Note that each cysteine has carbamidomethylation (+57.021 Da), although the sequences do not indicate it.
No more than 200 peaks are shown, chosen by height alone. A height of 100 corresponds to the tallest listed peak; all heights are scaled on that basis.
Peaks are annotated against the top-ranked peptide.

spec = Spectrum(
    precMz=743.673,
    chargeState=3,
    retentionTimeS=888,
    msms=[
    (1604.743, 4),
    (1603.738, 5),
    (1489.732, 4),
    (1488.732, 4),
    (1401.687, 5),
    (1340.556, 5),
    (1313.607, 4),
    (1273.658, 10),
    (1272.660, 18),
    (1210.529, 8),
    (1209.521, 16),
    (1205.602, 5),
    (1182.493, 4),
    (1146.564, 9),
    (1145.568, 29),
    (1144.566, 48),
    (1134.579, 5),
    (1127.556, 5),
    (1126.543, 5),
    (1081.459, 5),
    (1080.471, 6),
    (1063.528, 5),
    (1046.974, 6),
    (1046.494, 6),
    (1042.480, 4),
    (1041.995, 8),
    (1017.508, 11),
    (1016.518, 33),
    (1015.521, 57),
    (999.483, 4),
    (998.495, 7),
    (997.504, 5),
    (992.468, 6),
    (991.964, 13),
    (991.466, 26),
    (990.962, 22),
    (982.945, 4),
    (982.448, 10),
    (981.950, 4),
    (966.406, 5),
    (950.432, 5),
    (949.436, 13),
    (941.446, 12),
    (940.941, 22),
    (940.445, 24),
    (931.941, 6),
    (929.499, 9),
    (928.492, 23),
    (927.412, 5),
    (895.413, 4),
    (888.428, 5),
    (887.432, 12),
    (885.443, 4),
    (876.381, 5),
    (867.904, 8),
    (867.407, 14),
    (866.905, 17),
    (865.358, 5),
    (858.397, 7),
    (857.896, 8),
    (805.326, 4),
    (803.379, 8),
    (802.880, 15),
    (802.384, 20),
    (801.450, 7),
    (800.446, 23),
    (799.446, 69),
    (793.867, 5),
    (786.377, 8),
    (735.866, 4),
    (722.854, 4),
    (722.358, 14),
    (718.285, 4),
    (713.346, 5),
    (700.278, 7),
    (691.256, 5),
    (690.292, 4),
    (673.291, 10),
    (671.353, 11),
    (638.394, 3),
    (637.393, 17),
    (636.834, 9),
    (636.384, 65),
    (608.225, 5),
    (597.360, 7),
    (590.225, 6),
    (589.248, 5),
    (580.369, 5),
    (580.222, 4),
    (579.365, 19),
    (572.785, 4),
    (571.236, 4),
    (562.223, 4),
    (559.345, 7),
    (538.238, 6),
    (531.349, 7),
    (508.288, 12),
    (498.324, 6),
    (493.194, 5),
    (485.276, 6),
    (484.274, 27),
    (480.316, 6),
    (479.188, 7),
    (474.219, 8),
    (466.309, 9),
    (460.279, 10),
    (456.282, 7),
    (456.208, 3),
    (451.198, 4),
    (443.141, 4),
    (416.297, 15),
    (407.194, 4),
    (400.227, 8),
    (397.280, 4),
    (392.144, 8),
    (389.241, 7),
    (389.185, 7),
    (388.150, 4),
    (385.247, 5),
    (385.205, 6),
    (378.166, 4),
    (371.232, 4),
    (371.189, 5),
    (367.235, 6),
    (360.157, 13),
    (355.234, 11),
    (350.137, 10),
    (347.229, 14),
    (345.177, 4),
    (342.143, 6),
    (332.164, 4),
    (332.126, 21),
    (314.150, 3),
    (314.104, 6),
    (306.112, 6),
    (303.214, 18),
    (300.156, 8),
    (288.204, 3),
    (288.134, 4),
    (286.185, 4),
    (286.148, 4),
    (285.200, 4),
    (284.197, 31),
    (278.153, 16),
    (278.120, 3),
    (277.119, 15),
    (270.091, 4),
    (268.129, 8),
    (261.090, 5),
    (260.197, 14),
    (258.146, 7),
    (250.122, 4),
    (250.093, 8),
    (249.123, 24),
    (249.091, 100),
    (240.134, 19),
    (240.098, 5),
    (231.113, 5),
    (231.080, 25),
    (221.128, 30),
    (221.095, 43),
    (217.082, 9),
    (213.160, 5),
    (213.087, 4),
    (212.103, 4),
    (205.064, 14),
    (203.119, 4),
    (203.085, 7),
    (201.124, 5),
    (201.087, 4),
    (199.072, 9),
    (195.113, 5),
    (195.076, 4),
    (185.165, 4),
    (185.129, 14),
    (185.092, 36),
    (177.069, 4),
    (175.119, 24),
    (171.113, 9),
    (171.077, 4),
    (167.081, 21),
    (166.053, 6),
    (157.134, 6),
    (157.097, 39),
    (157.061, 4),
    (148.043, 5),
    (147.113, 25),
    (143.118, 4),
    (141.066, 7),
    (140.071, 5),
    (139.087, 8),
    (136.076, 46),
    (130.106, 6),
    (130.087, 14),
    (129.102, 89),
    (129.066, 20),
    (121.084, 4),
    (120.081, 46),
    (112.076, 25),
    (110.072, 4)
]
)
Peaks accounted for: 120.081 is immonium F, 121.084 is immonium F 13C, 129.102 is y1-H2O+, 130.087 is y1-NH3+, 130.106 is y1-H2O+ 13C, 136.076 is immonium Y, 147.113 is y1+, 185.092 is b2-CH4SO+, 199.072 is internal SE-H2O, 217.082 is internal SE, 221.095 is a2+, 221.128 is internal TF-CO, 231.080 is b2-H2O+, 231.113 is internal TF-H2O, 240.134 is internal EK-H2O, 249.091 is b2+, 249.123 is internal TF, 250.093 is b2+ 13C, 258.146 is internal EK, 277.119 is internal FE, 278.120 is internal FE 13C, 286.185 is y2-NH3+, 303.214 is y2+, 332.126 is b3-H2O+, 345.177 is internal SEK, 350.137 is b3+, 360.157 is internal TFE-H2O, 378.166 is internal TFE, 392.144 is internal FED, 400.227 is y6++, 416.297 is y3+, 474.219 is internal SEKE, 493.194 is internal TFED, 572.785 is y9++, 579.365 is y4+, 580.369 is y4+ 13C, 636.384 is y5+, 636.834 is y10++, 735.866 is y12-H2O++, 793.867 is y13-NH3++, 799.446 is y6+, 800.446 is y6+ 13C, 801.450 is y6+ 13C2, 802.384 is y13++, 802.880 is y13++ 13C, 803.379 is y13++ 13C2, 857.896 is y14-H2O++, 858.397 is y14-H2O++ 13C, 866.905 is y14++, 867.407 is y14++ 13C, 867.904 is y14++ 13C2, 928.492 is y7+, 929.499 is y7+ 13C, 940.445 is y15++, 940.941 is y15++ 13C, 941.446 is y15++ 13C2, 981.950 is y16-H2O++, 982.448 is y16-NH3++, 982.945 is y16-NH3++ 13C, 990.962 is y16++, 991.466 is y16++ 13C, 991.964 is y16++ 13C2, 992.468 is y16++ 13C3, 997.504 is y8-H2O+, 998.495 is y8-NH3+, 1015.521 is y8+, 1016.518 is y8+ 13C, 1126.543 is y9-H2O+, 1127.556 is y9-H2O+ 13C, 1144.566 is y9+, 1145.568 is y9+ 13C, 1146.564 is y9+ 13C2, 1272.660 is y10+, 1273.658 is y10+ 13C, 1488.732 is y12+, 1489.732 is y12+ 13C
Best hit: M[+15.9949]TTFEDSEKESEYGYIRK
ID confidence: 99%
Modifications: oxidation on M1; Molecular formula: C96H145N23O36S; Theoretical neutral mass: 2227.9943 Da; Matched intensity: 60%; Cleavages seen: 15 of 17; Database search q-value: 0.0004; Precursor neutral mass: 2227.997 Da; Stretches of unproven order: M1-T2, S7-E8
Probably co-isolated: TREGNDLYMEMK (2+, m/z 743.84): 278.153 is y2+, 407.194 is y3+, 538.238 is y4+, 673.291 is b6+, 786.377 is b7+, 949.436 is b8+, 1209.521 is b10+, 1340.556 is b11+

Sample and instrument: Digestion enzyme: trypsin. The instrument was Q Exactive.